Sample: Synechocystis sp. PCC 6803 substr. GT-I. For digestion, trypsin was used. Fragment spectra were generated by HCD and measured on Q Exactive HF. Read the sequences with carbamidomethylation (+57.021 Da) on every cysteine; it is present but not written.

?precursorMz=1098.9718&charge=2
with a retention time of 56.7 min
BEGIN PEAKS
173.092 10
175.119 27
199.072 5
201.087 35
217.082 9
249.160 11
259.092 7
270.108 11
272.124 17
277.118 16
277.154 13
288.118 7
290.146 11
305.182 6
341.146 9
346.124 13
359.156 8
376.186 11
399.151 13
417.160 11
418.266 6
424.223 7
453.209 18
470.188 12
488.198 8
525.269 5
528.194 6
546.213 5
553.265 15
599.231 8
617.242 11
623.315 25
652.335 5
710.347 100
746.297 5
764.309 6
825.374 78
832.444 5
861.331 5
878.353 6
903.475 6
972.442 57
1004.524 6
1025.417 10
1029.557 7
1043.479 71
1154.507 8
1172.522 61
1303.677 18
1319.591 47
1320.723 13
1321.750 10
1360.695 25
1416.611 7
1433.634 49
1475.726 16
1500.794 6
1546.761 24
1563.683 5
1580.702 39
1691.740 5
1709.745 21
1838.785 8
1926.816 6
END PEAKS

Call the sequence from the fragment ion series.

Precursor neutral mass is 2195.929 Da (m/z 1098.9718, charge state 2+).

y ions: C-terminus first, starting mass water plus a proton (19.018):
y1 175.119: +156.101 = R
y2 290.146: +115.027 = D
y3 453.209: +163.063 = Y
y5 623.315: +170.106 = maybe A + V, or G + L/I; order not shown
y6 710.347: +87.032 = S
y7 825.374: +115.027 = tentatively D
y8 972.442: +147.068 = F
y9 1043.479: +71.037 = A
y10 1172.522: +129.043 = E
y11 1319.591: +147.069 = F
y12 1433.634: +114.043 = N
y13 1580.702: +147.068 = F
y14 1709.745: +129.043 = E
y15 1838.785: +129.040 = E
Spacing between the final y ion and MH+: 358.15 = residues not identified by this step

Start at 1.007 (a proton) and follow the b series from the N-terminus:
b2 201.087: +200.080 = maybe A + E; order not shown
b3 272.124: +71.037 = A
b4 359.156: +87.032 = S
b5 488.198: +129.042 = E
b6 617.242: +129.044 = E
b7 764.309: +147.067 = F
b8 878.353: +114.044 = N
b9 1025.417: +147.064 = F

What the steps support is (200.080 Da)ASEEFNFEAF(115.027 Da)S(170.106 Da)YDR; they leave the rest open.

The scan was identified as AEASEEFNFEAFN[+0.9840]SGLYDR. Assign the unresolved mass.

200.080: AE, 200.080 by calculation
115.027: N[+0.9840], 115.027 by calculation
170.106: GL, 170.106 by calculation
Whole peptide: calculated 2195.928 Da, measured 2195.929.

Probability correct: 0.99
Ion assignments: a2+ (173.092); y1+ (175.119); int(SE-H2O) (199.072); b2+ (201.087); int(SE) (217.082); int(LY-CO) (249.160); int(EE) (259.092); int(EAS-H2O) (270.108); b3+ (272.124); int(EF) (277.118); int(LY) (277.154); int(EAS) (288.118); y2+ (290.146); b4-H2O+ (341.146); int(SEE) (346.124); b4+ (359.156); int(EASE) (417.160); y3+ (453.209); b5-H2O+ (470.188); b5+ (488.198); b6-H2O+ (599.231); b6+ (617.242); y5+ (623.315); y6+ (710.347); b7-H2O+ (746.297); b7+ (764.309); y7+ (825.374); b8-NH3+ (861.331); b8+ (878.353); y8+ (972.442); b9+ (1025.417); y9+ (1043.479); y10-H2O+ (1154.507); y10+ (1172.522); y11+ (1319.591); y12-NH3+ (1416.611); y12+ (1433.634); y13-NH3+ (1563.683); y13+ (1580.702); y14-H2O+ (1691.740); y14+ (1709.745); y15+ (1838.785)